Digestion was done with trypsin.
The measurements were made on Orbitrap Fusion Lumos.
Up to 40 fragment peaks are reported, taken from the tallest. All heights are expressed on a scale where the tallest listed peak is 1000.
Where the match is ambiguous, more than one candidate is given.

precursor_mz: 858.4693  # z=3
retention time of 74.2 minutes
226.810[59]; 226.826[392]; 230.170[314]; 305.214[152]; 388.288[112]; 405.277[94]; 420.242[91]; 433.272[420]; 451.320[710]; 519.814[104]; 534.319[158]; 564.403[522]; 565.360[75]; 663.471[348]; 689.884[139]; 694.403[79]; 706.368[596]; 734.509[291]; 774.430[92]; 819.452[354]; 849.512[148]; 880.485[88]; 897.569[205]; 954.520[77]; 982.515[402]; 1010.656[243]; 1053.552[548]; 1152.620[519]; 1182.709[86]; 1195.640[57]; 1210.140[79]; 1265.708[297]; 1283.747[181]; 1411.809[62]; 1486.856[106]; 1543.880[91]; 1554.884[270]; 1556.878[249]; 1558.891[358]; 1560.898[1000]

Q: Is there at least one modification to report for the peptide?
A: Yes, specifically a TMTpro tag on the N-terminus, a TMTpro tag on K3 and a TMTpro tag on K13.

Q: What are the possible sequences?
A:
#1 (tmtpro)-DWK(tmtpro)PENPAFWENK(tmtpro) - 99%

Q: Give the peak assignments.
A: 451.320 [y1], 565.360 [y2], 694.403 [y3], 880.485 [y4], 1195.640 [y7], 420.242 [b1], 519.814 [b3++], 689.884 [b6++], 305.214 [whole tag]
Probably co-isolated: (tmtpro)-QTGDLYAVLK(tmtpro) (2+), giving 534.319 [b2], 564.403 [y2], 663.471 [y3], 706.368 [b4], 734.509 [y4], 819.452 [b5], 897.569 [y5], 982.515 [b6], 1010.656 [y6], 1053.552 [b7], 1152.620 [b8], 1182.709 [y8], 1265.708 [b9], 1283.747 [y9]